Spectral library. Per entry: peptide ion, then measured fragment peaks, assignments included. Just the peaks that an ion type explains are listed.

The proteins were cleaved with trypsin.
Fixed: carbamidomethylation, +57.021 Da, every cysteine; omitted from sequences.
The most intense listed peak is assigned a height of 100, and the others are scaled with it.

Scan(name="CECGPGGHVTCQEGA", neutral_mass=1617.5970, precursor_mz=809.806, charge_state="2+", mz=[133.043,147.076,258.108,262.085,272.070,276.118,289.095,290.080,386.165,404.179,418.137,422.115,450.112,507.135,564.208,663.744,665.271,672.252,672.749,727.759,736.768,855.287,926.360,954.349,1037.381,1055.407,1112.465,1169.496,1215.426,1312.518,1326.464,1329.534,1343.492], relInt=[65,26,31,65,22,8,27,100,11,7,13,8,60,13,10,7,10,7,11,7,25,24,23,34,12,36,47,41,13,8,8,34,11], assignment=["a1","y2","y3-H2O","a2","b2-H2O","y3","int CQ","b2","y4-H2O","y4","int CQE","a3","b3","b4","y5","b12-NH3(2+)","y13(2+)","b12(2+)","b12(2+)+i","b13-H2O(2+)","b13(2+)","b8","a9","b9","b10-H2O","b10","y11","y12","b11","y13-NH3","b12-NH3","y13","b12"])
ID confidence: very high

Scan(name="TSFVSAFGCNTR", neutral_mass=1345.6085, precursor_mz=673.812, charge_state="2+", mz=[120.081,133.043,161.092,171.076,175.119,189.087,205.099,207.113,218.059,219.149,235.107,240.135,247.145,258.143,276.135,318.144,334.174,336.155,607.261,754.328,825.364,912.398,1011.464,1158.532], relInt=[100,8,8,7,14,13,5,12,5,16,9,6,7,6,5,48,6,21,28,38,26,87,25,8], assignment=["immonium F","immonium C(cam)","a2","b2-H2O","y1","b2","int FG","int SF-CO","int GC","int FV-CO","int SF","int VSA-H2O","int FV","int VSA","int AFG","b3-H2O","int SFV","b3","y5","y6","y7","y8","y9","y10"])
ID confidence: very high

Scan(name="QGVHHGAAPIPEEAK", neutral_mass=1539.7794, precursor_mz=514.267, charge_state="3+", mz=[110.071,129.102,130.086,147.113,173.092,183.149,201.087,201.123,211.144,218.150,227.103,287.147,299.645,300.139,329.181,335.165,335.656,347.193,356.145,370.683,371.177,379.689,419.701,427.180,476.241,508.262,573.287,599.270,670.306,686.372,740.355,741.345,758.367,783.421], relInt=[18,71,12,25,29,24,24,7,6,15,8,12,12,11,7,15,19,7,16,14,24,10,7,13,6,6,100,7,16,7,6,52,14,20], assignment=["immonium H","y1-H2O","y1-NH3","y1","int EA-CO","int PI-CO","int EA","y2-NH3","int PI","y2","int PE","y5(2+)","b6-H2O(2+)","b6-NH3(2+)","y3-H2O","b7-H2O(2+)","b7-NH3(2+)","y3","int PEE","b8-H2O(2+)","b8-NH3(2+)","b8(2+)","b9-NH3(2+)","int PEEA","y4","precursor-H2O(3+)","y5","b6-NH3","b7-NH3","y6","b8-H2O","b8-NH3","b8","y7"])
ID confidence: very high